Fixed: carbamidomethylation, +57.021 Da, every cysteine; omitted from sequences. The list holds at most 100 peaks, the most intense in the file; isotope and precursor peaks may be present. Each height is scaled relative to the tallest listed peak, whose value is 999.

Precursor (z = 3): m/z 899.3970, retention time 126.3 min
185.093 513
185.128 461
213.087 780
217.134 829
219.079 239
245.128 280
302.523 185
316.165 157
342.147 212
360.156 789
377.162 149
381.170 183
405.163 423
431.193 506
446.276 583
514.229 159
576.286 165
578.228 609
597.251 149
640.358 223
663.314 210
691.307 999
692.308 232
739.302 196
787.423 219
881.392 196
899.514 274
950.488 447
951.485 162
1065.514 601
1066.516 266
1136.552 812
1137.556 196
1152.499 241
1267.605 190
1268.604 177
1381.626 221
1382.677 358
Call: DPFAM[+15.9949]LPFCGYNMADYFGHWLK (very high)
Matched intensity: 82% | Backbone bonds with an ion: 14 of 21 | Observed mass: 2695.169 Da | Order not shown by the fragments: D1-P2, P7-G10, G18-H19, W20-K22
Marked peaks:
y3+: 446.276
y5+: 640.358
y6+: 787.423
y7+: 950.488
y8+: 1065.514
y9+: 1136.552
y10+: 1267.605
y11+: 1381.626
b2+: 213.087
b3+: 360.156
b4+: 431.193
b5+: 578.228
b6+: 691.307
b10+: 1152.499
b3-H2O+: 342.147
b5-CH4SO+: 514.229
a2+: 185.093
a6+: 663.314
PF-CO internal: 217.134
AM[+15.9949] internal: 219.079
PF internal: 245.128
PFA internal: 316.165
GHW internal: 381.170
PFAM[+15.9949]L internal: 576.286
b6+ isotope: 692.308
y7+ isotope: 951.485
y8+ isotope: 1066.516
y9+ isotope: 1137.556
y10+ isotope: 1268.604

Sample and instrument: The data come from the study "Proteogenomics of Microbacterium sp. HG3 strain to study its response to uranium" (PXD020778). The material is from Microbacterium sp. Peptides were produced with trypsin as the protease. Mass spectrometer used: Q Exactive HF.